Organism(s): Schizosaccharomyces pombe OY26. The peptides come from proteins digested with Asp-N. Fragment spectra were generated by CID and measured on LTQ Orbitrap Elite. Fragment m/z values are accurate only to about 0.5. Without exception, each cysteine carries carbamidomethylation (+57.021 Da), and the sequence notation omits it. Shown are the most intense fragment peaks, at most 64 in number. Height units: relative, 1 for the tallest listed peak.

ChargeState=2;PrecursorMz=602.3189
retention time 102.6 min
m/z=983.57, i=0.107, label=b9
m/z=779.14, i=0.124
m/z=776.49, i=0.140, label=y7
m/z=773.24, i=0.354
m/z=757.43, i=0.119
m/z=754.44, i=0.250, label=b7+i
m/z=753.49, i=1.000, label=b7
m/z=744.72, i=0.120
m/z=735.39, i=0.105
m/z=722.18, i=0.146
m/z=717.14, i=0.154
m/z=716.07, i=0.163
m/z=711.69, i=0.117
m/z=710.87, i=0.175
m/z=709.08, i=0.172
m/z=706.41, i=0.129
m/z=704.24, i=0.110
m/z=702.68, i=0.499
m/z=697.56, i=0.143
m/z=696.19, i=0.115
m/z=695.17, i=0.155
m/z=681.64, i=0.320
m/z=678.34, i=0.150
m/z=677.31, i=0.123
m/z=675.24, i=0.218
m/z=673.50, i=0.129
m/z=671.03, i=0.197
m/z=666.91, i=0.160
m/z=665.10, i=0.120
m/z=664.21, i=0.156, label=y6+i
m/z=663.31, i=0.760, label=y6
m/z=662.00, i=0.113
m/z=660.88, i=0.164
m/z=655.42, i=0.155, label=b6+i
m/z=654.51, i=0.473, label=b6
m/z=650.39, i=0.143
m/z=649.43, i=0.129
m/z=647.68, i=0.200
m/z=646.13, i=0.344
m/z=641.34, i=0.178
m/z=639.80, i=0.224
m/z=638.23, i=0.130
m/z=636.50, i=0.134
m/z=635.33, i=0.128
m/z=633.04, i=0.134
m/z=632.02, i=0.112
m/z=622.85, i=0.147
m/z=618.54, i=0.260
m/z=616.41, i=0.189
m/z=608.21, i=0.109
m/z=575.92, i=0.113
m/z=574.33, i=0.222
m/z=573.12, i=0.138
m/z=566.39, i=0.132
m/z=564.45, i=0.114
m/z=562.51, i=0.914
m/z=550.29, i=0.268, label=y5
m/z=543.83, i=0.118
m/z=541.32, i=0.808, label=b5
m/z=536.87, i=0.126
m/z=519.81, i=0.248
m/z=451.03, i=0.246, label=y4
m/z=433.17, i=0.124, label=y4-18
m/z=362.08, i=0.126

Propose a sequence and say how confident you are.
* DKLAILVDDMA (prob. 99%)